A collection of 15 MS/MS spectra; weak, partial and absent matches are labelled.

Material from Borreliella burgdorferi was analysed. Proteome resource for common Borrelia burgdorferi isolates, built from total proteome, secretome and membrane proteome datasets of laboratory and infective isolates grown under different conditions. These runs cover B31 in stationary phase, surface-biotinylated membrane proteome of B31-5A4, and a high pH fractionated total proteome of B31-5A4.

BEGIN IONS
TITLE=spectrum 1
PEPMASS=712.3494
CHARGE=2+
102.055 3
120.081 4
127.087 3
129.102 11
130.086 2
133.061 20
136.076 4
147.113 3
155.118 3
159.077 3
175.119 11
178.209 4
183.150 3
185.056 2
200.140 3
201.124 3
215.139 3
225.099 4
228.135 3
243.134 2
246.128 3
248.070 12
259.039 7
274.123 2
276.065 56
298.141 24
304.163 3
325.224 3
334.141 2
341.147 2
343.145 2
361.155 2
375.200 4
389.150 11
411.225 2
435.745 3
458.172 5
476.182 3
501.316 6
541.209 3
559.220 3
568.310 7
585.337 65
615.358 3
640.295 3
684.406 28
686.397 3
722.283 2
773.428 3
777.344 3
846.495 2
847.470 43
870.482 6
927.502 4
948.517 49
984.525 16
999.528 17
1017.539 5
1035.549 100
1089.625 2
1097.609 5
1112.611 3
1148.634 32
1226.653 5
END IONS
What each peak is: 175.119 (y(1) +R), 304.163 (y(2) +E), 375.200 (y(3) +A), 585.337 (y(5) +PI), 684.406 (y(6) +V), 847.470 (y(7) +Y), 948.517 (y(8) +T), 1035.549 (y(9) +S), 1148.634 (y(10) +L), 276.065 (b(2) +DC(+57.02)), 389.150 (b(3) +L), 476.182 (b(4) +S), 568.310 (y(5)-NH3), 1017.539 (y(9)-H2O), 458.172 (b(4)-H2O), 559.220 (b(5)-H2O), 722.283 (b(6)-H2O), 248.070 (a(2)), 361.155 (a(3)), 201.124 (int LS), 246.128 (int C(+57.02)L-CO), 274.123 (int C(+57.02)L), 411.225 (int PIAE), 102.055 (imm E), 136.076 (imm Y)
Candidate: DC(+57.02)LSTYVPIAER - 0.99
Chemical formula: C61H98N16O21S
Bonds covered: 9 of 11
Observed mass: 1422.684 Da
Residues whose order the peaks leave open: D1-C2, P8-I9

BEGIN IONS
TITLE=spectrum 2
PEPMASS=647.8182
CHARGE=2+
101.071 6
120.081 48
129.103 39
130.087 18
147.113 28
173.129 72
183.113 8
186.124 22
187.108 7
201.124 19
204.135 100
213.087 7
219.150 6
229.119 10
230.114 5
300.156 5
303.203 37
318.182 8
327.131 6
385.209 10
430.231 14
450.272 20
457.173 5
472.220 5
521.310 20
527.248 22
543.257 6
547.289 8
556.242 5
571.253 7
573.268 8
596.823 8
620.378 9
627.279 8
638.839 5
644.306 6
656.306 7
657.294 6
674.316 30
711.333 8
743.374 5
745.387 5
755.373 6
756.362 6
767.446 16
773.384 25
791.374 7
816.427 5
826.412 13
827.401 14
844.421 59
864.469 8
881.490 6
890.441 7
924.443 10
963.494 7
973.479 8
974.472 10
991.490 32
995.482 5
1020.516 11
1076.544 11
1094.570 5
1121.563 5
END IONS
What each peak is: no assignments
Candidate: no confident match
Observed mass: 1293.622 Da

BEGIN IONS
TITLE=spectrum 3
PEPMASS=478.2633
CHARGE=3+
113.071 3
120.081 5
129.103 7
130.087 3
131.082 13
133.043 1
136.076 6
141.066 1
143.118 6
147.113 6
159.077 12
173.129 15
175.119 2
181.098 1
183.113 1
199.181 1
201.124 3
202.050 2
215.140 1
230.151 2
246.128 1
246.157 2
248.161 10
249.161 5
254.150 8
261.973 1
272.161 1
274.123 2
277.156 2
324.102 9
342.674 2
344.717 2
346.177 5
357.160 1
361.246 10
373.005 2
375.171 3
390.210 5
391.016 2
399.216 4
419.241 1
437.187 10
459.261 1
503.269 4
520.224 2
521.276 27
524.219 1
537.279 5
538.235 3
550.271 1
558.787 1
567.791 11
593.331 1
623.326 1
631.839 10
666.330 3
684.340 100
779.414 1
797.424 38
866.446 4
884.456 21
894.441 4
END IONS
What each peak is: 147.113 (y(1) +K), 131.082 (y(2)++ +N), 521.276 (y(4) +M(+15.99)L), 684.340 (y(5) +Y), 342.674 (y(5)++), 797.424 (y(6) +I), 399.216 (y(6)++), 129.103 (y(1)-H2O), 130.087 (y(1)-NH3), 503.269 (y(4)-H2O), 199.181 (a(2)), 249.161 (int IY-CO), 277.156 (int IY), 375.171 (int M(+15.99)LN), 537.279 (int IYM(+15.99)L), 538.235 (int YM(+15.99)LN), 136.076 (imm Y)
Candidate: LLS(+79.97)LKIYM(+15.99)LNK at M+1 - 0.95
Chemical formula: C63H111N14O19PS
Bonds covered: 5 of 10
Observed mass: 1431.768 Da (M+1 peak)
Residues whose order the peaks leave open: L1-K5, M8-L9

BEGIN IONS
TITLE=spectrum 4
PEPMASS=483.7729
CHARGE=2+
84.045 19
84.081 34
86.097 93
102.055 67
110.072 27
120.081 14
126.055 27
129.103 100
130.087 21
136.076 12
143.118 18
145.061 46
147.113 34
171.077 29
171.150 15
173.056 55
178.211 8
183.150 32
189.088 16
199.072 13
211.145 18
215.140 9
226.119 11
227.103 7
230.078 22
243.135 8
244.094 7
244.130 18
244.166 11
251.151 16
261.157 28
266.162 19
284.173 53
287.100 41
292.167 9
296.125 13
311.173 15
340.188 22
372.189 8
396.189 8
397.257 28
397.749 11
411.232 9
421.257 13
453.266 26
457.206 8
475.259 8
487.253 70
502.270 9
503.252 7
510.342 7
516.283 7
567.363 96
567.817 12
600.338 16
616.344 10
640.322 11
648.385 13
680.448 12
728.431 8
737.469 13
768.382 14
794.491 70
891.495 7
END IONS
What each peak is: 147.113 (y(1) +K), 284.173 (y(2) +H), 397.257 (y(3) +I), 510.342 (y(4) +I), 567.363 (y(5) +G), 680.448 (y(6) +I), 737.469 (y(7) +G), 794.491 (y(8) +G), 397.749 (y(8)++), 129.103 (y(1)-H2O), 130.087 (y(1)-NH3), 266.162 (y(2)-H2O), 421.257 (int GIIH), 84.045 (imm E-H2O), 84.081 (imm K-NH3), 86.097 (imm L/I), 102.055 (imm E), 110.072 (imm H)
Candidate: (+42.01)-EGGIGIIHK at M+1 - 0.90
Chemical formula: C43H72N12O13
Bonds covered: 8 of 8
Observed mass: 965.531 Da (M+1 peak)
Residues whose order the peaks leave open: none

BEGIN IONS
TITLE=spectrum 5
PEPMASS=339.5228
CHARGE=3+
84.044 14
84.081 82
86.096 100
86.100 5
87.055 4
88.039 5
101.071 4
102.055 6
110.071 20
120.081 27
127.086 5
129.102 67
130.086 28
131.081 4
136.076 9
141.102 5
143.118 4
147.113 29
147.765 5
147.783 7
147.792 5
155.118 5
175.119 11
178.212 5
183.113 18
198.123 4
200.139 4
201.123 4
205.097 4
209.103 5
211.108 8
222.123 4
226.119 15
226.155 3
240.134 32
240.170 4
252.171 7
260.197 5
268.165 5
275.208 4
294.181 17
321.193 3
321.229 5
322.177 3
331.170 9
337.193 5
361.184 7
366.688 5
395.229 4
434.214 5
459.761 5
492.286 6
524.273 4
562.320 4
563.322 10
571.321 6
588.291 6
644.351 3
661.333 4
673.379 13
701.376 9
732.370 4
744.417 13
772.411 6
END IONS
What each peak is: 147.113 (y(1) +K), 294.181 (y(2) +F), 395.229 (y(3) +T), 524.273 (y(4) +E), 661.333 (y(5) +H), 331.170 (y(5)++), 732.370 (y(6) +A), 366.688 (y(6)++), 129.102 (y(1)-H2O), 130.086 (y(1)-NH3), 337.193 (int KAH), 84.044 (imm E-H2O), 84.081 (imm K-NH3), 86.096 (imm L/I), 102.055 (imm E), 110.071 (imm H), 120.081 (imm F)
Candidate: (+42.01)-LKAHETFK at M+1 - 0.90
Chemical formula: C47H74N12O13
Bonds covered: 6 of 7
Observed mass: 1015.547 Da (M+1 peak)
Residues whose order the peaks leave open: L1-K2

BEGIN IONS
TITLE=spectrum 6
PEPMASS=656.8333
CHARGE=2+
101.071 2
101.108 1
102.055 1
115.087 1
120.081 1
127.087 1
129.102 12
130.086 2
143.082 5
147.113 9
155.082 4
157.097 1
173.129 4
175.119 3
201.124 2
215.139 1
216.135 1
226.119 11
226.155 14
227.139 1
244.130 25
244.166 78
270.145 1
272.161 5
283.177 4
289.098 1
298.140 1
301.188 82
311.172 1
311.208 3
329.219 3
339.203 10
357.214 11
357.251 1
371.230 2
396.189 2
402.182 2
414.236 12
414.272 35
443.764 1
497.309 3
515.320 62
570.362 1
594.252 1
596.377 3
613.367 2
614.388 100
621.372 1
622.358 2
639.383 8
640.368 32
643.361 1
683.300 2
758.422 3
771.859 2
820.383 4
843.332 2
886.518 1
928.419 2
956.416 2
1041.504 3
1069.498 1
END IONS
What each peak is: 147.113 (y(1) +K), 244.166 (y(2) +P), 357.251 (y(3) +L), 758.422 (y(7)), 886.518 (y(8) +K), 443.764 (y(8)++), 683.300 (b(7)), 843.332 (b(8) +C(+57.02)), 956.416 (b(9) +L), 1069.498 (b(10) +L), 129.102 (y(1)-H2O), 130.086 (y(1)-NH3), 226.155 (y(2)-H2O), 227.139 (y(2)-NH3), 594.252 (b(6)-H2O), 155.082 (a(2)), 928.419 (a(9)), 1041.504 (a(10)), 101.071 (imm Q), 101.108 (imm K), 102.055 (imm E)
Candidate: (-17.03)-QAEDKGAC(+57.02)LLPK - 0.99
Chemical formula: C56H93N15O19S
Bonds covered: 7 of 11
Observed mass: 1311.652 Da
Residues whose order the peaks leave open: Q1-D4, G6-A7

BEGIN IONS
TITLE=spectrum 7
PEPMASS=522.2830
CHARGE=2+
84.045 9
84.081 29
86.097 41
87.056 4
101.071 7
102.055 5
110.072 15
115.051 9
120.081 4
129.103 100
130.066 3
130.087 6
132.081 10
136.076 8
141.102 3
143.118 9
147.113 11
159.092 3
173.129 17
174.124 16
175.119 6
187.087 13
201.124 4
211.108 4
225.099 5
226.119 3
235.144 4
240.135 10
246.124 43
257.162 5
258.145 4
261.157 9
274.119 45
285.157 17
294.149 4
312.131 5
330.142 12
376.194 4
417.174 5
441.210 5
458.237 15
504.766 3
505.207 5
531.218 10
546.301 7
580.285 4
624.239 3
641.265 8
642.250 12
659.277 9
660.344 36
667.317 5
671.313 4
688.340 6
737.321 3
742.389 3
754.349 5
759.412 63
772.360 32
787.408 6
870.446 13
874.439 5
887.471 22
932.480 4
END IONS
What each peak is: 147.113 (y(1) +K), 261.157 (y(2) +N), 759.412 (y(6)), 285.157 (b(2) +(+42.01)-NK), 129.103 (y(1)-H2O), 130.087 (y(1)-NH3), 742.389 (y(6)-NH3), 257.162 (a(2)), 84.081 (imm K-NH3), 86.097 (imm L/I), 87.056 (imm N)
Candidate: (+42.01)-NKN(+0.98)RLNNK - 0.45 / (+42.01)-NKNRLNN(+0.98)K - 0.30 / (+42.01)-NKNRLN(+0.98)NK - 0.20
The fragments leave the site open.
Observed mass: 1042.551 Da

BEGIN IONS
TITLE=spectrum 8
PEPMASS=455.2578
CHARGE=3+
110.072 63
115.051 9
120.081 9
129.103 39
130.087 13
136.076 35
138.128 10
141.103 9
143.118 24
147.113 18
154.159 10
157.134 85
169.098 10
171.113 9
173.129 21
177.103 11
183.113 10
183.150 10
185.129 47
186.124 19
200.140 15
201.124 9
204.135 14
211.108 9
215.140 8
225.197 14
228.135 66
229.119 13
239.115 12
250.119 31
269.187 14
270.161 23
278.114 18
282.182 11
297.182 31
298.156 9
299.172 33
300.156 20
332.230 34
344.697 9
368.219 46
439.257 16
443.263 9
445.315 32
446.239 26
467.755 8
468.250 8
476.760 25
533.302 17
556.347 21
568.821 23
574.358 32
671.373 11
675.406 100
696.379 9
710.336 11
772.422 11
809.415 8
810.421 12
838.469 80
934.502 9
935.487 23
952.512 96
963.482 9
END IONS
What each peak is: 147.113 (y(1) +K), 332.230 (y(3) +GK), 574.358 (y(5) +IE), 675.406 (y(6) +T), 300.156 (b(2) +(+42.01)-EK), 129.103 (y(1)-H2O), 130.087 (y(1)-NH3), 443.263 (y(4)-H2O), 556.347 (y(5)-H2O), 120.081 (imm F)
Candidate: (+42.01)-EKLFETIEGKK - 0.90
Chemical formula: C62H102N14O20
Bonds covered: 5 of 10
Observed mass: 1362.752 Da
Residues whose order the peaks leave open: E1-K2, L3-E5, I7-E8, G9-K10

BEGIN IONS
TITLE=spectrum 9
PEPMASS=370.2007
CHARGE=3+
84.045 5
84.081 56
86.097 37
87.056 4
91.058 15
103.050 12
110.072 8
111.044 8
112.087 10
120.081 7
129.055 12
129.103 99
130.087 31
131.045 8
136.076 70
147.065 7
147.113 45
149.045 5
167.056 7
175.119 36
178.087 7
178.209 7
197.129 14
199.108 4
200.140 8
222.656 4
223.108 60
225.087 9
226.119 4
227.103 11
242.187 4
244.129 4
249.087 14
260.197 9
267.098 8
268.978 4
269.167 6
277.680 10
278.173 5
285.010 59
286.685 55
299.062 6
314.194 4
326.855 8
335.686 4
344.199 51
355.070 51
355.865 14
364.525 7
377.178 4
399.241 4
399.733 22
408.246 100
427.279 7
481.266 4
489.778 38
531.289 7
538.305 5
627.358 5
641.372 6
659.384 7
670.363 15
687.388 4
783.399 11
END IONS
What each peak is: 175.119 (y(1) +R), 222.656 (y(3)++ +IR), 286.685 (y(4)++ +Q), 687.388 (y(5) +N(+0.98)), 344.199 (y(5)++), 408.246 (y(6)++ +K), 489.778 (y(7)++ +Y), 326.855 (y(7)+++), 314.194 (y(2)-NH3), 427.279 (y(3)-NH3), 278.173 (y(4)-NH3++), 670.363 (y(5)-NH3), 335.686 (y(5)-NH3++), 399.733 (y(6)-NH3++), 481.266 (y(7)-NH3++), 84.045 (imm Q-NH3), 84.081 (imm K-NH3), 86.097 (imm L/I), 112.087 (imm R-NH3), 136.076 (imm Y)
Candidate: (+42.01)-SYKN(+0.98)QIRR at M+1 - 0.95
Chemical formula: C47H78N16O15
Bonds covered: 6 of 7
Observed mass: 1107.580 Da (M+1 peak)
Residues whose order the peaks leave open: I6-R7

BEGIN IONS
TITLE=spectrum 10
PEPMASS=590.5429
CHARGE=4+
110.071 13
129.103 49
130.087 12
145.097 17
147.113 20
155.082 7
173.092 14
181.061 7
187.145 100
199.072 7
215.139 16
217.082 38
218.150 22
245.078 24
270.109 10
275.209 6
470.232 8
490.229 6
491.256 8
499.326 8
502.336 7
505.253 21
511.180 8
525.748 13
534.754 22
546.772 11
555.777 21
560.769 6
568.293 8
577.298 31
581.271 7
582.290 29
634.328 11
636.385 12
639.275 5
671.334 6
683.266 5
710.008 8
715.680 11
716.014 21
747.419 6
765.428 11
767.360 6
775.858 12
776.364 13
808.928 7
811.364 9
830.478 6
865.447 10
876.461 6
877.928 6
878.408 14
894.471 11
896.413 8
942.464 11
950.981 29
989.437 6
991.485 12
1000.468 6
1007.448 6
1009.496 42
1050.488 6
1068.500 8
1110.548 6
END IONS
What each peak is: no assignments
Candidate: unidentified
Observed mass: 2358.142 Da

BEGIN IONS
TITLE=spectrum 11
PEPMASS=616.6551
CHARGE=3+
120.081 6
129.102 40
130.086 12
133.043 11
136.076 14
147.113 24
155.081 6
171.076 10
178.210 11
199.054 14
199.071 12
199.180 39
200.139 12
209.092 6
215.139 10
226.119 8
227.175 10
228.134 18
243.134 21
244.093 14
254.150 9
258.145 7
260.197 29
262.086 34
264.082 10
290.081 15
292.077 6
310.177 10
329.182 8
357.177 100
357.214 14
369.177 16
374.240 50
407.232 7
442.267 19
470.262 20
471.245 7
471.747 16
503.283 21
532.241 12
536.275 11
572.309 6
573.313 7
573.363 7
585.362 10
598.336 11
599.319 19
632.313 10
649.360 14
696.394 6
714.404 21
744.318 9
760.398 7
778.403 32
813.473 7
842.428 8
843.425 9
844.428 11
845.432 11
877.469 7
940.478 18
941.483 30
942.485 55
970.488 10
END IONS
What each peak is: 147.113 (y(1) +K), 260.197 (y(2) +I), 407.232 (y(3) +M(+15.99)), 536.275 (y(4) +E), 649.360 (y(5) +I), 778.403 (y(6) +E), 877.469 (y(7) +V), 227.175 (b(2) +LI), 842.428 (b(7)), 970.488 (b(8) +Q), 129.102 (y(1)-H2O), 130.086 (y(1)-NH3), 585.362 (y(5)-CH4SO), 714.404 (y(6)-CH4SO), 760.398 (y(6)-H2O), 813.473 (y(7)-CH4SO), 199.180 (a(2)), 942.485 (a(8)), 357.177 (int QVE), 470.262 (int QVEI), 471.245 (int VEIE), 843.425 (b(7) iso1)
Candidate: LINKEEDQVEIEM(+15.99)IK at M+1 - 0.99
Chemical formula: C79H135N19O29S
Bonds covered: 9 of 14
Observed mass: 1846.943 Da (M+1 peak)
Residues whose order the peaks leave open: N3-D7

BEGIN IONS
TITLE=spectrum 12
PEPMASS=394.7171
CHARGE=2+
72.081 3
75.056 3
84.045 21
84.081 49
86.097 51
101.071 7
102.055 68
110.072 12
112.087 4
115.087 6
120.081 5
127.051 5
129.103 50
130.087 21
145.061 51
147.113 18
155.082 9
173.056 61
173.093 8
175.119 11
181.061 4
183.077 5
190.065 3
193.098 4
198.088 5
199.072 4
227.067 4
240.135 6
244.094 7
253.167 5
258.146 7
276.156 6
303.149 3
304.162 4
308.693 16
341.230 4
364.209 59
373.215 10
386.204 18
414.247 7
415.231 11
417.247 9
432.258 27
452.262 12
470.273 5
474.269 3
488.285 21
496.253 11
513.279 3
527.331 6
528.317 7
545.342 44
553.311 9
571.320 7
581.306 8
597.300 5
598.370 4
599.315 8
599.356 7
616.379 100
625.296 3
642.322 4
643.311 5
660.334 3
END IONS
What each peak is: 175.119 (y(1) +R), 304.162 (y(2) +E), 432.258 (y(3) +K), 545.342 (y(4) +I), 616.379 (y(5) +A), 308.693 (y(5)++), 173.056 (b(2) +GN(+0.98)), 244.094 (b(3) +A), 414.247 (y(3)-H2O), 415.231 (y(3)-NH3), 527.331 (y(4)-H2O), 528.317 (y(4)-NH3), 598.370 (y(5)-H2O), 599.356 (y(5)-NH3), 227.067 (b(3)-NH3), 145.061 (a(2)), 386.204 (parent-NH3++), 240.135 (int KE-H2O), 258.146 (int KE), 84.045 (imm E-H2O), 84.081 (imm K-NH3), 86.097 (imm L/I), 102.055 (imm E), 112.087 (imm R-NH3)
Candidate: GN(+0.98)AIKER - 0.99
Chemical formula: C32H57N11O12
Bonds covered: 5 of 6
Observed mass: 787.420 Da
Residues whose order the peaks leave open: G1-N2

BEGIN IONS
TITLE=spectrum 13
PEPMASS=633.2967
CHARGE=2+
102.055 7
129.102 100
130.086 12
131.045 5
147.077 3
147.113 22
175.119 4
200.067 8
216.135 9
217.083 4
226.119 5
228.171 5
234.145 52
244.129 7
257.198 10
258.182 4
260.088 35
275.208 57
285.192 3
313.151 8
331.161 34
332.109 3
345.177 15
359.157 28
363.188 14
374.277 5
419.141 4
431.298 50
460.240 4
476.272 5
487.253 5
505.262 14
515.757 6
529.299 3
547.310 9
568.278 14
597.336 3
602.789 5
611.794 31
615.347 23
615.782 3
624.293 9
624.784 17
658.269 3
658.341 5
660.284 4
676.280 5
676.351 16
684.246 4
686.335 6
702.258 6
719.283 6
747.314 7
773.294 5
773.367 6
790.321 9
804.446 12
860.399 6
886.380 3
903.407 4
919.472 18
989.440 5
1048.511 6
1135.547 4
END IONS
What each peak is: 147.113 (y(1) +K), 234.145 (y(2) +S), 363.188 (y(3) +E), 476.272 (y(4) +I), 547.310 (y(5) +A), 676.351 (y(6) +E), 804.446 (y(7) +K), 919.472 (y(8) +D), 460.240 (y(8)++), 1048.511 (y(9) +E), 1135.547 (y(10) +S), 568.278 (y(10)++), 217.083 (b(2) +(+42.01)-SS), 129.102 (y(1)-H2O), 130.086 (y(1)-NH3), 216.135 (y(2)-H2O), 345.177 (y(3)-H2O), 529.299 (y(5)-H2O), 658.341 (y(6)-H2O), 515.757 (y(9)-H2O++), 102.055 (a(1)), 332.109 (int SED)
Candidate: (+42.01)-SSEDKEAIESK at M+1 - 0.90
Chemical formula: C51H85N13O24
Bonds covered: 10 of 10
Observed mass: 1264.579 Da (M+1 peak)
Residues whose order the peaks leave open: none

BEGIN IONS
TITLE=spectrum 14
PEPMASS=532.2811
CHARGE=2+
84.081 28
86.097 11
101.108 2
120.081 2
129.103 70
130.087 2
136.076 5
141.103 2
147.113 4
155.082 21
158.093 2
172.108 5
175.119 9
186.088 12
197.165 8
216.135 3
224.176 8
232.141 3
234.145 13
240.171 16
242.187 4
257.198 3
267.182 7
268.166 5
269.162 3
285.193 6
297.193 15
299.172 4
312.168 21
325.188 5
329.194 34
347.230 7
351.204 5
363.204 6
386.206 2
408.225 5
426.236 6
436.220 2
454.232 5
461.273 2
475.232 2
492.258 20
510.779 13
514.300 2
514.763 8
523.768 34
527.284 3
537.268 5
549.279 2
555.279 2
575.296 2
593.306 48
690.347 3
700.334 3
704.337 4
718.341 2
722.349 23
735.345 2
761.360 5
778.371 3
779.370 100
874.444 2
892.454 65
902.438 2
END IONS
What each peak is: no assignments
Candidate: none found
Observed mass: 1062.548 Da

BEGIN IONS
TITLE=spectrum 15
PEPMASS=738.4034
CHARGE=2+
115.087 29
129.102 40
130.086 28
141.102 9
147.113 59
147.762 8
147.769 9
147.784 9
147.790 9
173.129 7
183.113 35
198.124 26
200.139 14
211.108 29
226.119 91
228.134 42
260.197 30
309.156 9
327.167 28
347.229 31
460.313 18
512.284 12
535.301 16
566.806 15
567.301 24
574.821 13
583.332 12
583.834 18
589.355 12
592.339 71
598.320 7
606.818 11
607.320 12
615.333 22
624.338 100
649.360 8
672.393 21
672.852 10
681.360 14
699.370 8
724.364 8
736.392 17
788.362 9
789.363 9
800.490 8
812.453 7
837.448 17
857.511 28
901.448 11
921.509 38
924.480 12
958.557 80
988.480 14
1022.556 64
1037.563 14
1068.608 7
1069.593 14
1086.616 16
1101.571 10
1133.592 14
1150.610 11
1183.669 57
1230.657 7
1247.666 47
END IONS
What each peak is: 147.113 (y(1) +K), 260.197 (y(2) +L), 347.229 (y(3) +S), 460.313 (y(4) +L), 589.355 (y(5) +E), 736.392 (y(6) +M(+15.99)), 921.509 (y(8) +GK), 1022.556 (y(9) +T), 1150.610 (y(10) +Q), 1247.666 (y(11) +P), 624.338 (y(11)++), 681.360 (y(12)++ +N), 228.134 (b(2) +IN), 129.102 (y(1)-H2O), 130.086 (y(1)-NH3), 672.393 (y(6)-CH4SO), 800.490 (y(7)-CH4SO), 857.511 (y(8)-CH4SO), 958.557 (y(9)-CH4SO), 1086.616 (y(10)-CH4SO), 1133.592 (y(10)-NH3), 566.806 (y(10)-H2O++), 567.301 (y(10)-NH3++), 1183.669 (y(11)-CH4SO), 592.339 (y(11)-CH4SO++), 615.333 (y(11)-H2O++), 649.360 (y(12)-CH4SO++), 672.852 (y(12)-NH3++), 211.108 (b(2)-NH3), 200.139 (a(2)), 198.124 (int PQ-CO), 226.119 (int PQ), 309.156 (int PQT-H2O), 327.167 (int PQT), 512.284 (int PQTGK)
Candidate: INPQTGKM(+15.99)ELSLK at M+1 - 0.99
Chemical formula: C63H111N17O21S
Bonds covered: 11 of 12
Observed mass: 1474.792 Da (M+1 peak)
Residues whose order the peaks leave open: G6-K7